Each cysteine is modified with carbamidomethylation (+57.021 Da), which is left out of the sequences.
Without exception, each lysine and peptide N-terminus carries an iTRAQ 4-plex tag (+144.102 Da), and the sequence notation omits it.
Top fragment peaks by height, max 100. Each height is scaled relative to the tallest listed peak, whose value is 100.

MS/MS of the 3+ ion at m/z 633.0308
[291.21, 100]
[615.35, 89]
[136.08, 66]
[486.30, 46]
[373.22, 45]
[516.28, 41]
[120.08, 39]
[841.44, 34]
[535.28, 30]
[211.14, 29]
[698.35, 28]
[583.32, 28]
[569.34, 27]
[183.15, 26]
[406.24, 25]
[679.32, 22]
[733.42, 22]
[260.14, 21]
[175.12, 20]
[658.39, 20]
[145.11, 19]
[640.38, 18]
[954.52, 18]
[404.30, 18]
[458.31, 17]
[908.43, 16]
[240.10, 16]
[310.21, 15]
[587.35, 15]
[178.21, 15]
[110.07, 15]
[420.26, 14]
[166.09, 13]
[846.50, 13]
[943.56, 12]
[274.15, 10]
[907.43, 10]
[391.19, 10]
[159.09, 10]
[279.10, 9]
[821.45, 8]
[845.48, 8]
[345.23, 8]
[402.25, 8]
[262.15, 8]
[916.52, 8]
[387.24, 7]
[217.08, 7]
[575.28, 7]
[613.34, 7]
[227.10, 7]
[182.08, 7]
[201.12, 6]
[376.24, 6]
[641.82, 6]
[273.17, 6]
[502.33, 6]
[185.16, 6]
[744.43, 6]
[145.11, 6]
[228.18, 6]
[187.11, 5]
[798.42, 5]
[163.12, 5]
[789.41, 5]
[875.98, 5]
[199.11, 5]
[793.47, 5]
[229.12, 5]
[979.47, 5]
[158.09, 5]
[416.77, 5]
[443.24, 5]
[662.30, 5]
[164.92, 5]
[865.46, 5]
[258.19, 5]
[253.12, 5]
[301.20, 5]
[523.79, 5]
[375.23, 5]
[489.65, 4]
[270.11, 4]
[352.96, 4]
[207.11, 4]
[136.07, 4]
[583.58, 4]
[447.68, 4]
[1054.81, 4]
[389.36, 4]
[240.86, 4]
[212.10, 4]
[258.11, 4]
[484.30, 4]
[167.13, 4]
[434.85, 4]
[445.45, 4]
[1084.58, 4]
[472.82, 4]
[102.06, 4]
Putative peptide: IEEVPELPLVVEDK
Posterior probability: 99%
Could also be: none
PTMs: only the fixed ones
Chemical formula: C81[13C]6H145N17[15N]2O27
Mass error: +0.3 ppm
Intensity explained: 33%
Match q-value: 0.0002
Organism: Mus musculus
Order taken from the database: P5-E6
What each peak is: 291.21 is y1, 615.35 is b4, 516.28 is b3, 841.44 is b6, 535.28 is y3, 406.24 is y2, 733.42 is y5, 145.11 is tag ion, 954.52 is b7, 310.21 is internal-PLV, 587.35 is a4, 846.50 is y6, 943.56 is y7, 387.24 is b2, 258.19 is b1, 102.06 is E immonium

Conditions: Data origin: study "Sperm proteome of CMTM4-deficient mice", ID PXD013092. The material is from Mus musculus. Proteins were proteolysed with trypsin. What were the spectra measured on? Q Exactive.